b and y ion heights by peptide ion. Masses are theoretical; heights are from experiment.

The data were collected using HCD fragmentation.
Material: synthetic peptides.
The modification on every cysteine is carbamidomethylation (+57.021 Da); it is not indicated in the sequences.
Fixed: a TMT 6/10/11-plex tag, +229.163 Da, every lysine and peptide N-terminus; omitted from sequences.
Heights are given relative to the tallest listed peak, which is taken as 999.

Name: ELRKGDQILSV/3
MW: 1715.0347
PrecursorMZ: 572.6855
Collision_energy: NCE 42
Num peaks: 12
118.086 200 y(1)
205.118 485 y(2)
314.703 29 b(3)(2+)
359.213 285 b(1)
472.297 57 b(2)
521.842 29 b(5)(2+)
579.356 999 b(6)(2+)
622.880 86 y(9)(2+)
643.385 571 b(7)(2+)
679.422 114 y(10)(2+)
699.927 171 b(8)(2+)
756.469 57 b(9)(2+)

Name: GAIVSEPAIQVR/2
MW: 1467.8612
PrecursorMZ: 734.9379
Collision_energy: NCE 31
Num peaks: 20
175.119 390 y(1)
274.187 50 y(2)
287.192 160 b(1)
358.229 440 b(2)
402.246 70 y(3)
471.313 579 b(3)
515.330 20 y(4)
570.381 420 b(4)
657.413 210 b(5)
683.420 999 y(6)
786.456 969 b(6)
812.462 120 y(7)
899.495 490 y(8)
954.546 360 b(8)
998.563 519 y(9)
1067.630 230 b(9)
1111.647 290 y(10)
1182.684 140 y(11)
1195.688 130 b(10)
1294.757 130 b(11)

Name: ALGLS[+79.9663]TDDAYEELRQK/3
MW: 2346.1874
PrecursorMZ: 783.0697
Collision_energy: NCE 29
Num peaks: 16
301.207 310 b(1)
376.276 270 y(1)
387.263 420 y(4)(2+)
414.291 300 b(2)
451.785 220 y(5)(2+)
471.313 90 b(3)
504.334 140 y(2)
584.397 170 b(4)
597.838 60 y(7)(2+)
633.356 999 y(8)(2+)
690.870 629 y(9)(2+)
748.383 80 y(10)(2+)
798.907 559 y(11)(2+)
967.470 110 b(7)
1024.001 120 y(15)(2+)
1082.497 80 b(8)